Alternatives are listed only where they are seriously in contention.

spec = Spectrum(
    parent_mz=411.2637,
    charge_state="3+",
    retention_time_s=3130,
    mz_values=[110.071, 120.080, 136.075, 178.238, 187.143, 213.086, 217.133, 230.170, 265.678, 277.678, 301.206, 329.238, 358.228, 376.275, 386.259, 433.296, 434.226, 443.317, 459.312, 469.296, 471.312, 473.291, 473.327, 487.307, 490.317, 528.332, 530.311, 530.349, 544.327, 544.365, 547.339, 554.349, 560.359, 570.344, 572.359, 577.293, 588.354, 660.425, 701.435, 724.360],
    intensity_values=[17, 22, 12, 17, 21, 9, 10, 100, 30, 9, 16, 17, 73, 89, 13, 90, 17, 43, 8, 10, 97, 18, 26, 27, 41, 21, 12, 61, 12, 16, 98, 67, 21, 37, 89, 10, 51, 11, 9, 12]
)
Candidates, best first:
#1 (+229.16)-AGITLGNK(+229.16) - confident
PTMs: a TMT 6/10/11-plex tag on the N-terminus and a TMT 6/10/11-plex tag on K8
Formula: C49[13C]8H100N12[15N]2O15
Precursor mass error: -0.7 ppm
Share of listed intensity explained: 57%
Protein match: Sorbitol dehydrogenase (SORD, A0ABI8A7R5)
Residues whose order the peaks leave open: none
Labelled peaks: {"whole tag": 230.170, "y3": 547.339, "b3": 471.312, "b4": 572.359, "y1": 376.275, "b2": 358.228, "b4-H2O": 554.349, "a3": 443.317, "y2": 490.317, "y2-NH3": 473.291, "b1": 301.206, "a4": 544.365, "y3-NH3": 530.311, "y4": 660.425}

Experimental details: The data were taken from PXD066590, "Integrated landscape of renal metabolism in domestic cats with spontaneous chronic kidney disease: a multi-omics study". Source organism: Felis catus. Proteolytic enzyme: trypsin. Spectrometer: Orbitrap Fusion Lumos.